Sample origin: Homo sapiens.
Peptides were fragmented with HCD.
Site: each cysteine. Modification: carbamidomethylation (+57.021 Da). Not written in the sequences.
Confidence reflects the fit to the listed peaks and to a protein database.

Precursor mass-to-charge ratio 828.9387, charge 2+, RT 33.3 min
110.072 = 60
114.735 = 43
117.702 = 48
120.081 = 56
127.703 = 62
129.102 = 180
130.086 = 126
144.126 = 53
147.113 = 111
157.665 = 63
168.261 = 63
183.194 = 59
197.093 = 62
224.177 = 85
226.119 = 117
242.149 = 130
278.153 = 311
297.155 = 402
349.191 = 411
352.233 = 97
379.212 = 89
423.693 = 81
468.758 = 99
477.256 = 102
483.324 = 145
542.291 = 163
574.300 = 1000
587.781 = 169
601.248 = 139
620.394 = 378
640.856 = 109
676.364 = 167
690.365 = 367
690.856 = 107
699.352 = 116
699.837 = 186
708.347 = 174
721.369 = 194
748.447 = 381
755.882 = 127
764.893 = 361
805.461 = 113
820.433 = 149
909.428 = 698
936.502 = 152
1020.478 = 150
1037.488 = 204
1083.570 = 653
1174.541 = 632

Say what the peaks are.
* 147.11 = y1+ +K
* 278.15 = y2+ +M
* 349.19 = y3+ +A
* 477.26 = y4+ +Q
* 574.30 = y5+ +P
* 721.37 = y6+ +F
* 909.43 = y8+ +GM
* 1037.49 = y9+ +Q
* 1174.54 = y10+ +H
* 587.78 = y10++
* 708.35 = y12++ +QL
* 764.89 = y13++ +L
* 483.32 = b4+
* 620.39 = b5+ +H
* 748.45 = b6+ +Q
* 805.46 = b7+ +G
* 936.50 = b8+ +M
* 468.76 = b8++
* 1083.57 = b9+ +F
* 542.29 = b9++
* 690.37 = b12++ +PQA
* 755.88 = b13++ +M
* 129.10 = y1-H2O+
* 130.09 = y1-NH3+
* 1020.48 = y9-NH3+
* 699.84 = y12-NH3++
* 224.18 = b2-H2O+
* 352.23 = b3-H2O+
* 820.43 = p-NH3++
* 226.12 = internal PQ
* 242.15 = internal LQ
* 297.16 = internal PQA
* 110.07 = imm. H
* 120.08 = imm. F

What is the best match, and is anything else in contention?
KLQLHQGMFPQAMK
Conf.: very strong, 99%
Other possibilities: n/a

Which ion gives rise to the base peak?
The peak at m/z 574.300 is the ion y5+, which here means the last 5 residues (PQAMK), charge 1+.